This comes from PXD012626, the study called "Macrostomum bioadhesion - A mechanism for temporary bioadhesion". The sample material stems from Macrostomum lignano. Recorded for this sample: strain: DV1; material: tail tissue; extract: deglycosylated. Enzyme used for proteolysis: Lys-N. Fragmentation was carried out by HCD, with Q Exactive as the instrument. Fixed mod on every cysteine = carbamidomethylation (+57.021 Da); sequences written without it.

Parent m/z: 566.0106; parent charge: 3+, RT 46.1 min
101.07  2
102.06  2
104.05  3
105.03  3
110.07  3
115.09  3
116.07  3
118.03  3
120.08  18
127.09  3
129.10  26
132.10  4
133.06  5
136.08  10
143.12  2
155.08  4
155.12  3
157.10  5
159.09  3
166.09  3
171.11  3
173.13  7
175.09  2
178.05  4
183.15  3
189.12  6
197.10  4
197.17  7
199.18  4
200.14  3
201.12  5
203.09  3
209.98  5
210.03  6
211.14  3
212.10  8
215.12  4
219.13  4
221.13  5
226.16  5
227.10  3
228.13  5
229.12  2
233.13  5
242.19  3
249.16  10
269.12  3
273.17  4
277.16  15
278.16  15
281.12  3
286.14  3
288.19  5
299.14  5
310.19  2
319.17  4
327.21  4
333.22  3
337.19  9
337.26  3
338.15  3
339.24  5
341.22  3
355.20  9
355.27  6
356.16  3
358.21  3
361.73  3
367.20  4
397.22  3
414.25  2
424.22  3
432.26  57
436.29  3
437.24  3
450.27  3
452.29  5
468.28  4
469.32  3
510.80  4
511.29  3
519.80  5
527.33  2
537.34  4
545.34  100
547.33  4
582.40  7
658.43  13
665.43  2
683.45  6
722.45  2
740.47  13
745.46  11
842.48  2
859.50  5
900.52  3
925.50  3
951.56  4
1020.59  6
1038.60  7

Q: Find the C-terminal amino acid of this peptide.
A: Leucine or isoleucine, written L/I.

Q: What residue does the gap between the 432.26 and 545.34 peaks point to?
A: A residue mass of 113.08, that of leucine or isoleucine (L/I), matches the observed gap of 113.08.

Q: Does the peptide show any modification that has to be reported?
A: No modification to report.

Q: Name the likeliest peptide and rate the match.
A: KLINLTGPNSIIGRSL, probability 0.99

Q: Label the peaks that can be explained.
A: 545.34 (y5) | 432.26 (y4) | 658.43 (y6) | 740.47 (b7) | 745.46 (y7) | 212.10 (int PN) | 1038.60 (b10) | 582.40 (b5) | 1020.59 (b10-H2O) | 683.45 (b6) | 355.27 (b3) | 452.29 (b4-NH3) | 226.16 (b4-H2O++) | 201.12 (y2-H2O) | 299.14 (int PNS) | 228.13 (int IN) | 519.80 (b10++) | 859.50 (y8) | 327.21 (int IGR) | 510.80 (b10-H2O++) | 155.08 (int GP) | 273.17 (y5++) | 951.56 (b9) | 132.10 (y1) | 219.13 (y2) | 127.09 (int GP-CO) | 333.22 (b6-H2O++) | 341.22 (int LIN) | 269.12 (int GPN) | 242.19 (b2) | 469.32 (b4) | 356.16 (int GPNS) | 337.26 (b3-H2O) | 200.14 (int IN-CO) | 361.73 (b7-H2O++) | 281.12 (int PNS-H2O) | 511.29 (b10-NH3++) | 358.21 (y3-NH3) | 171.11 (int IG) | 842.48 (y8-NH3) | 143.12 (int IG-CO) | 527.33 (y5-H2O) | 665.43 (b6-H2O) | 722.45 (b7-H2O) | 414.25 (y4-H2O)

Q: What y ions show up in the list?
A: y1, y2, y4, y5, y6, y7 and y8.

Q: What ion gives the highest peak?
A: It is y5 at m/z 545.34: the last 5 residues (IGRSL), charge 1+.